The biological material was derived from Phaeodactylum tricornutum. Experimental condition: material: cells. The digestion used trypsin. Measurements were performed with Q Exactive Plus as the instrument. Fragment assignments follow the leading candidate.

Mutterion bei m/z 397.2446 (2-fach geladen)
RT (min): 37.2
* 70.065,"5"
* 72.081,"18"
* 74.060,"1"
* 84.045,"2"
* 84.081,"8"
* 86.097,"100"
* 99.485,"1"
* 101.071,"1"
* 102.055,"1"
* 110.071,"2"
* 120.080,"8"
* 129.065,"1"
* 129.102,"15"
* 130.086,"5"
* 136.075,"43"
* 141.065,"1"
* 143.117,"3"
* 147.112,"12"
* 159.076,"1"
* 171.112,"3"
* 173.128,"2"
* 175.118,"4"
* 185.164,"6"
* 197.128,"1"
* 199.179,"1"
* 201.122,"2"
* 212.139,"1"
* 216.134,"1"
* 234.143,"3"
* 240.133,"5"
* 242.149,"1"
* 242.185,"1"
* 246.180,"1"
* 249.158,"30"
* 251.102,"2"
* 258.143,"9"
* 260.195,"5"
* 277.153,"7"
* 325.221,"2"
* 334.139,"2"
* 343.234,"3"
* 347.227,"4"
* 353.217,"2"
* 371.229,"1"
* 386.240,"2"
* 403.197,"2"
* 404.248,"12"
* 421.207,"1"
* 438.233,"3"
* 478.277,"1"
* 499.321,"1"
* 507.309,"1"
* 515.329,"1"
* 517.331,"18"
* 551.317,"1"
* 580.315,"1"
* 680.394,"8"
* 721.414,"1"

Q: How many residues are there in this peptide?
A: 7 residues in total.

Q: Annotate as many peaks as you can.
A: 86.097 -> Imm-L/I | 136.075 -> Imm-Y | 249.158 -> a2 | 517.331 -> y5 | 129.102 -> y1-18 | 147.112 -> y1 | 404.248 -> y4 | 258.143 -> int(LGS) | 84.081 -> Imm-K-17 | 680.394 -> y6 | 277.153 -> b2 | 240.133 -> int(LGS-18) | 130.086 -> y1-17 | 260.195 -> y2 | 347.227 -> y3 | 171.112 -> int(LG) | 143.117 -> int(LG-28) | 386.240 -> y4-18 | 201.122 -> int(SL) | 173.128 -> int(SL-28) | 242.185 -> y2-18 | 499.321 -> y5-18 | 421.207 -> int(YLGS) | 371.229 -> int(LGSL)

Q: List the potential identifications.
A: LYLGSLK
P(correct): 99%
Alternative assignments: none

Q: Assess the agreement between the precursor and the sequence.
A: Calculated m/z 397.2445 implies an error of +0.1 ppm.

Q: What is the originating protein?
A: Strictosidine synthase conserved region domain-containing protein (PHATRDRAFT_44479, B7FU94), residues 437 to 443.

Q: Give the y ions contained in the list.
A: y1, y2, y3, y4, y5 and y6.

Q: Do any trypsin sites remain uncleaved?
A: None.